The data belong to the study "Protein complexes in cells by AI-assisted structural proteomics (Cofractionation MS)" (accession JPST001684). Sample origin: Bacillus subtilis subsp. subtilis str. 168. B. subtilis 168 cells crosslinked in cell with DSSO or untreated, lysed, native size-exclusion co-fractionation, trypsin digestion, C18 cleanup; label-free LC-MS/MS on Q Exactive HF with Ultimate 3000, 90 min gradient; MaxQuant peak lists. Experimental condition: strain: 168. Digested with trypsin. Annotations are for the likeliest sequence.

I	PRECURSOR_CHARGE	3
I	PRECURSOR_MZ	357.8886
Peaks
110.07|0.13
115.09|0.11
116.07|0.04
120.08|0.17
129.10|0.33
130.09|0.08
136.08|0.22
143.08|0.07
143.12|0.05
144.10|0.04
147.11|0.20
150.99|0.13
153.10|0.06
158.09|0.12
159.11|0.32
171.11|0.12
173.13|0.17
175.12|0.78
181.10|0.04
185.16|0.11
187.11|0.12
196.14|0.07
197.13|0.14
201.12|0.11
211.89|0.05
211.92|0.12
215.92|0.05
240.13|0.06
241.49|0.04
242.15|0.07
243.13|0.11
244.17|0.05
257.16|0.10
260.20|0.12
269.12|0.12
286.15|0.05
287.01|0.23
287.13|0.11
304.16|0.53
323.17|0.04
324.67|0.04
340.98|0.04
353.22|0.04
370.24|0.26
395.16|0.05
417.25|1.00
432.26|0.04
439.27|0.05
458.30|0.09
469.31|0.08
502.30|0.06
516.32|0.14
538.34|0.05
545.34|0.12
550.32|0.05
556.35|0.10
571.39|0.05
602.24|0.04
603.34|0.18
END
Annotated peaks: y_1 +R at 175.12, y_2 +E at 304.16, y_3 +I at 417.25, y_4 +V at 516.32, y_5 +S at 603.34, b_2 +KQ at 257.16, b_4 +LV at 469.31, b_5 +S at 556.35, y_1-NH3 at 158.09, y_2-NH3 at 287.13, b_2-NH3 at 240.13, b_2-H2O++ at 120.08, b_3-NH3 at 353.22, b_5-H2O at 538.34, int(VS-CO) at 159.11, int(VS) at 187.11, int(QL) at 242.15, int(IE) at 243.13
Best match: KQLVSVIER (99%)
Modified residues: none; Formula: C47H86N14O14; Theoretical neutral mass: 1070.6448 Da; Precursor mass error: -0.8 ppm; Share of listed intensity explained: 50%; Bonds covered: 6 of 8; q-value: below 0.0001; Observed mass: 1070.644 Da; Residues the ladder does not order: K1-Q2, L3-V4